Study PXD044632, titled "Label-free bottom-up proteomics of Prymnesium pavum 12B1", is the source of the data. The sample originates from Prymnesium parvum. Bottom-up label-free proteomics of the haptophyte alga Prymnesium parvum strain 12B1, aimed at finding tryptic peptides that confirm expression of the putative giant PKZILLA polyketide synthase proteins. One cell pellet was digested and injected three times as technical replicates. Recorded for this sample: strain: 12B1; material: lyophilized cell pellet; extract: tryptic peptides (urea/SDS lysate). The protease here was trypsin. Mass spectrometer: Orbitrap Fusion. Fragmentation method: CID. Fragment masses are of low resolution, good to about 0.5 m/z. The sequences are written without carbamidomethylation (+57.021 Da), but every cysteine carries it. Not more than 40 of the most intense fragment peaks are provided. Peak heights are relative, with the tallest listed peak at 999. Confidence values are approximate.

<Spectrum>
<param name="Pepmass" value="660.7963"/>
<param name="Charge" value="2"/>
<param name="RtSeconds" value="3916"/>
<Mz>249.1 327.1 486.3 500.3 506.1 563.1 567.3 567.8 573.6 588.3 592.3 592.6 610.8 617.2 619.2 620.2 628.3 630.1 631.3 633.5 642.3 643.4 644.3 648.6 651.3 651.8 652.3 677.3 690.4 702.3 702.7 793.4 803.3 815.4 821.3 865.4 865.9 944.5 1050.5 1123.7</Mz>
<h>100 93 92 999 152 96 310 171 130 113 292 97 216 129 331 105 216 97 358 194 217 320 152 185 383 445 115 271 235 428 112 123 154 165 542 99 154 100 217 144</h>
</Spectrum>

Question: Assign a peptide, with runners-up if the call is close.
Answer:
1. CSEEIAMPEVR, probability 99%

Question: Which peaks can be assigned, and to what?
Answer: 500.3 y4 | 631.3 y5 | 702.3 y6 | 815.4 y7 | 944.5 y8 | 506.1 b4 | 619.2 b5 | 690.4 b6 | 821.3 b7 | 803.3 b7-H2O | 651.8 p-H2O^2+ | 620.2 b5 M+1

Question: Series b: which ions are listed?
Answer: b4, b5, b6 and b7.

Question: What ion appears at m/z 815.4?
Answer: The peak at m/z 815.4 is the ion y7, which here means the last 7 residues (IAMPEVR), charge 1+.

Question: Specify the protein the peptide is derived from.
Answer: ABC transporter domain-containing protein (AB1Y20_005507, A0AB34J6F6), residues 279 to 289.

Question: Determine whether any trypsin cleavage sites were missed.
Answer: No.